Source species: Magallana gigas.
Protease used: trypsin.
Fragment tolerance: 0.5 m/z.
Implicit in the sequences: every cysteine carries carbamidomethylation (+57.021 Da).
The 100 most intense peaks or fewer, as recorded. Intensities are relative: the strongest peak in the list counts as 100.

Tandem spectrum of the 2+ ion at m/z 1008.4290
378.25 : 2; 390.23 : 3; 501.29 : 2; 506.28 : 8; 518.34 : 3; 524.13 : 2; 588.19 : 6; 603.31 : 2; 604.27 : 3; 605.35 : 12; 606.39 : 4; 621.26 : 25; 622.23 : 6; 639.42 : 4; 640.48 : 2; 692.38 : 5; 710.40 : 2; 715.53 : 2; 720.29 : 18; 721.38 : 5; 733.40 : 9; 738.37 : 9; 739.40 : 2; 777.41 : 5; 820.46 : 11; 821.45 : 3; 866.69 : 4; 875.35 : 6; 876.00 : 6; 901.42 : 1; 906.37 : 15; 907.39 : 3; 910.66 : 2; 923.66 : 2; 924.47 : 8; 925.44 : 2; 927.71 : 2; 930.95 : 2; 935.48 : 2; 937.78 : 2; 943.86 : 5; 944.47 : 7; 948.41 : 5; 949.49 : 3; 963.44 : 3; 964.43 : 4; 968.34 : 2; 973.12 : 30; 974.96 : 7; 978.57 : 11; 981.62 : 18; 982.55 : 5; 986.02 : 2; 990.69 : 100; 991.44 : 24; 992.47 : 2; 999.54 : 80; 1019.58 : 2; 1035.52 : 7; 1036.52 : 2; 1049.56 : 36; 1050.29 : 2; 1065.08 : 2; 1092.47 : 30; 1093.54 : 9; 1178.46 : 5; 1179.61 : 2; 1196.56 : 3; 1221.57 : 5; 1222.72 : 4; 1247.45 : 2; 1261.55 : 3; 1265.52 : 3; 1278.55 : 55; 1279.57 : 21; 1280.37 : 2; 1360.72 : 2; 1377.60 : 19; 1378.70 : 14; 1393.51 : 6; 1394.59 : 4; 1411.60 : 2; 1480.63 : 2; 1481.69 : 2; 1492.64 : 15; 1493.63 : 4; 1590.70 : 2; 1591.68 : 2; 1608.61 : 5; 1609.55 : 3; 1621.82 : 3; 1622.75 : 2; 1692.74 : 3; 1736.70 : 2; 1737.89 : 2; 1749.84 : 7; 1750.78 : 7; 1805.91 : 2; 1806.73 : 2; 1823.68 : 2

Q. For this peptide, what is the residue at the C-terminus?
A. Arginine (R)

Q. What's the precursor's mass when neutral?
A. 2014.843 Da, where the mass equals 2 times (m/z − 1.00728).

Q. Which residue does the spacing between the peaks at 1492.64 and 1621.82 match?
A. The gap is 129.18, which matches glutamate (E), residue mass 129.04.

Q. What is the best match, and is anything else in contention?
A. EHGAEDVGEGSQSQSQGASR
Conf.: 0.90

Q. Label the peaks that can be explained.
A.
mz,ion
390.23,y(4)
506.28,b(5)-H2O
518.34,y(5)
605.35,y(6)
606.39,y(6) 13C
621.26,b(6)-H2O
622.23,b(6)-H2O 13C
639.42,b(6)
640.48,b(6) 13C
720.29,b(7)-H2O
721.38,b(7)-H2O 13C
733.40,y(7)
738.37,b(7)
739.40,b(7) 13C
777.41,b(8)-H2O
820.46,y(8)
821.45,y(8) 13C
906.37,b(9)-H2O
907.39,b(9)-H2O 13C
924.47,b(9)
925.44,b(9) 13C
948.41,y(9)
949.49,y(9) 13C
963.44,b(10)-H2O
981.62,b(10)
982.55,b(10) 13C
999.54,precursor-H2O++
1035.52,y(10)
1036.52,y(10) 13C
1092.47,y(11)
1093.54,y(11) 13C
1178.46,b(12)-H2O
1196.56,b(12)
1221.57,y(12)
1222.72,y(12) 13C
1261.55,y(13)-NH3
1265.52,b(13)-H2O
1278.55,y(13)
1279.57,y(13) 13C
1360.72,y(14)-NH3
1377.60,y(14)
1378.70,y(14) 13C
1393.51,b(14)-H2O
1411.60,b(14)
1480.63,b(15)-H2O
1492.64,y(15)
1493.63,y(15) 13C
1608.61,b(16)-H2O
1621.82,y(16)
1622.75,y(16) 13C
1692.74,y(17)
1736.70,b(18)-H2O
1749.84,y(18)
1750.78,y(18) 13C

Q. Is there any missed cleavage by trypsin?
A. None.